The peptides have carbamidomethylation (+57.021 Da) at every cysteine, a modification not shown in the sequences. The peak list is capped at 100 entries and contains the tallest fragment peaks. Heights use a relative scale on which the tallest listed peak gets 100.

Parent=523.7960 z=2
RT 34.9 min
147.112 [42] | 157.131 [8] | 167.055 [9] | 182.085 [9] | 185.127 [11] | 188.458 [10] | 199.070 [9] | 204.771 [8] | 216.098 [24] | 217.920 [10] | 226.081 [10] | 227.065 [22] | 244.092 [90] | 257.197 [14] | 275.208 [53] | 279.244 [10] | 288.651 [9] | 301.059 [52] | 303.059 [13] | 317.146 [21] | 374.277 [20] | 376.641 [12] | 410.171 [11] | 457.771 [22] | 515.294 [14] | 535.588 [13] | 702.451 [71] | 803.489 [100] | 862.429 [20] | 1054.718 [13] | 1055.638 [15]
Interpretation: DQTSQIVKK - 99%
Modifications: none | Formula: C44H79N13O16 | Calculated monoisotopic mass: 1045.5768 Da | Matched intensity: 66% | Bonds covered: 5 of 8 | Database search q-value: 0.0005 | Protein match: Small ribosomal subunit protein uS15 (rpsO, Q6MMS3) | Species: Bdellovibrio bacteriovorus | Precursor neutral mass: 1045.577 Da | Residues whose order the peaks leave open: D1-Q2, S4-I6
Explained peaks: 147.112 y1, 216.098 a2, 226.081 b2-H2O, 227.065 b2-NH3, 244.092 b2, 257.197 y2-H2O, 275.208 y2, 317.146 a3, 374.277 y3, 457.771 y8-NH3^2+, 702.451 y6, 803.489 y7

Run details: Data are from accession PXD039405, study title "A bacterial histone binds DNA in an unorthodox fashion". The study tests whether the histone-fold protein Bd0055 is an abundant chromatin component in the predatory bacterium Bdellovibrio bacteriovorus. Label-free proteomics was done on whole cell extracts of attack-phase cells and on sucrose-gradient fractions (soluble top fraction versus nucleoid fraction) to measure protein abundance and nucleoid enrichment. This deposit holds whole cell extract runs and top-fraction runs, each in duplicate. Sample conditions: organism: Bdellovibrio bacteriovorus; material: cells; extract: whole cell extract; method: Q Exactive, HCD, 120 min gradient. The peptides come from proteins digested with trypsin. Tandem mass spectra were obtained by HCD.